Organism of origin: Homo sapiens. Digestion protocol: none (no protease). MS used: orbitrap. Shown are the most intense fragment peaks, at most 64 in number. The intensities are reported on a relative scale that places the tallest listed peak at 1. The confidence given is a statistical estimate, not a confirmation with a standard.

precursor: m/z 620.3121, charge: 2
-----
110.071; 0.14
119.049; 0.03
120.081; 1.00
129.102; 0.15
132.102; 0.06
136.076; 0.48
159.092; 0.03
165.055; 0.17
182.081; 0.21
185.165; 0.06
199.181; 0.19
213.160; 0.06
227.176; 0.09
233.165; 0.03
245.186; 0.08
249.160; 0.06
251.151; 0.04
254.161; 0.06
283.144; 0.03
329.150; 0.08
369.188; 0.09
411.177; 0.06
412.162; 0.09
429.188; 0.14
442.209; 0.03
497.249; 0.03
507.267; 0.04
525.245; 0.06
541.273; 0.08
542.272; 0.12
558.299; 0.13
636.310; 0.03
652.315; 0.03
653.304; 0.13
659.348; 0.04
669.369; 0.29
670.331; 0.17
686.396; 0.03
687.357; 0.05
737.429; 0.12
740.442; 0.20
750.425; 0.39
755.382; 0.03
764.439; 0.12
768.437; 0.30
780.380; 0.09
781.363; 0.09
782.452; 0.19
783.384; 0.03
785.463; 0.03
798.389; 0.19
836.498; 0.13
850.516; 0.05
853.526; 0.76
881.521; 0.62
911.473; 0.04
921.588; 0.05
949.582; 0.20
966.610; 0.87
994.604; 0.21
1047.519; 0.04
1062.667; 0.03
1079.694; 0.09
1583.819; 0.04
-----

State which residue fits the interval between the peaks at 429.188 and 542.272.
A residue mass of 113.084, that of leucine or isoleucine (L/I), matches the observed gap of 113.084.

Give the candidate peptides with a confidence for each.
#1 QYHLQQLFY - near certain, 99%

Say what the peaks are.
120.081 (F immonium), 136.076 (Y immonium), 182.081 (y1), 798.389 (b6), 670.331 (b5), 429.188 (b3), 110.071 (H immonium), 653.304 (b5-NH3), 542.272 (b4), 412.162 (b3-NH3), 781.363 (b6-NH3), 780.380 (b6-H2O), 329.150 (y2), 411.177 (b3-H2O), 525.245 (b4-NH3), 507.267 (internal HLQQ), 911.473 (b7), 652.315 (b5-H2O)
Likely co-fragmented peptide: RPDATKVLIII (2+, m/z 619.89): 132.102 (y1), 245.186 (y2), 254.161 (b2), 369.188 (b3), 541.273 (b5), 669.369 (b6), 768.437 (b7), 881.521 (b8), 994.604 (b9)